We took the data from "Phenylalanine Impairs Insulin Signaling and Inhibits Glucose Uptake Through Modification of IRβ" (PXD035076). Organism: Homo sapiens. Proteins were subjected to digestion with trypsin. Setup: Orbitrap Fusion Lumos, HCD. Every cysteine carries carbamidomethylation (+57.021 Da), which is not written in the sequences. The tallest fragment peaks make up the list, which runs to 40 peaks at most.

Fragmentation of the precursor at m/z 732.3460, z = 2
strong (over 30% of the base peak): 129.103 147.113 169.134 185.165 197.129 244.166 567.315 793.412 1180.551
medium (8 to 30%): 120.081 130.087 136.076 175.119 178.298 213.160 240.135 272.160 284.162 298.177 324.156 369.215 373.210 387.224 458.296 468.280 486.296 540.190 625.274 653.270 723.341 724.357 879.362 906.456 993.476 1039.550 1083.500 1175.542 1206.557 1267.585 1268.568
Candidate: EKY[Phospho]GIPEPPEPK
Estimated probability: 0.99
Alternative assignments: none in contention
PTMs: phosphorylation on Y3
Elemental formula: C64H99N14O23P
Calculated monoisotopic mass: 1462.6745 Da
Error: +2.0 ppm
Intensity explained: 50%
Backbone bonds with an ion: 6 of 11
Observed mass: 1462.677 Da
Fragment ions: y1-H2O at 129.103, y1-NH3 at 130.087, imm. Y at 136.076, y1 at 147.113, b2-H2O at 240.135, y2 at 244.166, int. PEP at 324.156, y3 at 373.210, b4-H2O at 540.190, y5 at 567.315, b5-H2O at 653.270, parent-H2O++ at 723.341, y7 at 793.412, b7-H2O at 879.362, y10 at 1206.557